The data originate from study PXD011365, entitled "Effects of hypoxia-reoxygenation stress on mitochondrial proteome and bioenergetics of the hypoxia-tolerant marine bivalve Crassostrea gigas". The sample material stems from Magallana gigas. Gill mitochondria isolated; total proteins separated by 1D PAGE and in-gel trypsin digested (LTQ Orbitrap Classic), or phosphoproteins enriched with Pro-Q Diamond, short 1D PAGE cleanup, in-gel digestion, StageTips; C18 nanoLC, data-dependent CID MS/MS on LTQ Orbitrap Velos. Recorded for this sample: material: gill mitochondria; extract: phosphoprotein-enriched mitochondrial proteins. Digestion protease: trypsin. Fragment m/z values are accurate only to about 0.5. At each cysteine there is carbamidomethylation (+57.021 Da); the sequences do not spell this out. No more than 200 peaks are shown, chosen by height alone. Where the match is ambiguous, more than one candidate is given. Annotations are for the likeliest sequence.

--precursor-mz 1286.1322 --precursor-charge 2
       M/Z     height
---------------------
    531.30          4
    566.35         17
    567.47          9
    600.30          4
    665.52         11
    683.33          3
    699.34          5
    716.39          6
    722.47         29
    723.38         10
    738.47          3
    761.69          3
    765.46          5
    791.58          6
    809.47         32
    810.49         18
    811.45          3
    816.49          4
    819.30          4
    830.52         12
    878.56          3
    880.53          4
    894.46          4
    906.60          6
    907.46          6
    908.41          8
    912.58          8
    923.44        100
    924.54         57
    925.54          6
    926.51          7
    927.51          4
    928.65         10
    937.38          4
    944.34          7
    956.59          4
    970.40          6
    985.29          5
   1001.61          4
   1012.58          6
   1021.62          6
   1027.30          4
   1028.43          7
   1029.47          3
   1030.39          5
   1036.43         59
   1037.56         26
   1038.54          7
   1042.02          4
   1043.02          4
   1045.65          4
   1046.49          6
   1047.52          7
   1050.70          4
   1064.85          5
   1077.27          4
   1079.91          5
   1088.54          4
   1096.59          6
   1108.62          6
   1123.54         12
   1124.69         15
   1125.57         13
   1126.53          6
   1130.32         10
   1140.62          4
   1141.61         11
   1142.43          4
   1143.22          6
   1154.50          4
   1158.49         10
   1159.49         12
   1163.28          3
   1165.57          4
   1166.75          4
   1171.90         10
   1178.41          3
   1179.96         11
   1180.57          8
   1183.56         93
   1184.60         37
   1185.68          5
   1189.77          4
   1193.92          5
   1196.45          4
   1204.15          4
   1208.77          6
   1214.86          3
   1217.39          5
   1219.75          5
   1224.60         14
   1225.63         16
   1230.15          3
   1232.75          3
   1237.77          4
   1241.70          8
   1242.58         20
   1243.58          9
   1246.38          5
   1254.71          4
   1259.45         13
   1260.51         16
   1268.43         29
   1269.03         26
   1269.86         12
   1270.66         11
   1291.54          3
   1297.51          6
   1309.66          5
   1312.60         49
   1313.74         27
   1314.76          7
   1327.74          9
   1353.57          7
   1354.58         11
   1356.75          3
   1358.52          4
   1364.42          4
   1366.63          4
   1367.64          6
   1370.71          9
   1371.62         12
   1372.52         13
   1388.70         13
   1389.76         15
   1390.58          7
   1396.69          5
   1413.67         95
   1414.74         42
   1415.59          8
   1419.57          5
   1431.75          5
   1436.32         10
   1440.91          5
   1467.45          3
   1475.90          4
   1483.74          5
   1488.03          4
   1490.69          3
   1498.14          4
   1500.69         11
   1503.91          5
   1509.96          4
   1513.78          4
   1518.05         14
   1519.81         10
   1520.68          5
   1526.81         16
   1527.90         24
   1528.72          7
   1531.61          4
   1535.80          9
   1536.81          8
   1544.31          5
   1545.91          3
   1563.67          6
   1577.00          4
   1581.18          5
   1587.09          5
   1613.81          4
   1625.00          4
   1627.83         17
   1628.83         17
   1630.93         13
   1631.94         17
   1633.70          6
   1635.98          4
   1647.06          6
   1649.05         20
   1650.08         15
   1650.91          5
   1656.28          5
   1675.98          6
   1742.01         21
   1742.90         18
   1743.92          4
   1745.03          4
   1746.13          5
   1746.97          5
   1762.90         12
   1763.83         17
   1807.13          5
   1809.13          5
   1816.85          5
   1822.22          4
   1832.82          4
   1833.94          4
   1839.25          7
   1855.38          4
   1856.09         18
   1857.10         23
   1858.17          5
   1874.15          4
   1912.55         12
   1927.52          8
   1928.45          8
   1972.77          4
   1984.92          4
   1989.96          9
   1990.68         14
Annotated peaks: y4 (566.35), y5 (665.52), y6 (722.47), y7 (809.47), y8 (923.44), y9 (1036.43), y10 (1183.56), y11 (1312.60), y12 (1413.67), y13 (1526.81), y14 (1627.83), y15 (1742.01), y16 (1856.09), y16++ (928.65), y21++ (1179.96), b5 (531.30), b7 (716.39), b8 (830.52), b9 (944.34), b11 (1158.49), b12 (1259.45), b13 (1388.70), b14 (1535.80), b16 (1762.90), y10-H2O (1165.57), y12-NH3 (1396.69), b7-NH3 (699.34), b9-H2O (926.51), b10-NH3 (1028.43), b11-H2O (1140.62), b11-NH3 (1141.61), b12-NH3 (1242.58), b13-H2O (1370.71), b13-NH3 (1371.62), b15-H2O (1630.93), b17-NH3 (1832.82), y6 13C (723.38), y7 13C (810.49), y8 13C (924.54), b10-NH3 13C (1029.47), y9 13C (1037.56), b11-NH3 13C (1142.43), y10 13C (1184.60), b12-NH3 13C (1243.58), y11 13C (1313.74), b13-NH3 13C (1372.52), y12 13C (1414.74), b14 13C (1536.81), y14 13C (1628.83), y15 13C (1742.90), b17-NH3 13C (1833.94), y16 13C (1857.10)
Top candidate: LVCASNANNTLTEFINSGVYDIR 99%
Calculated mass: 2570.2435 Da
Mass error: +2.5 ppm
Bonds covered: 15 of 22
Precursor neutral mass: 2570.250 Da
Residues whose order the peaks leave open: L1-V2, C3-S5, N6-A7, Y20-R23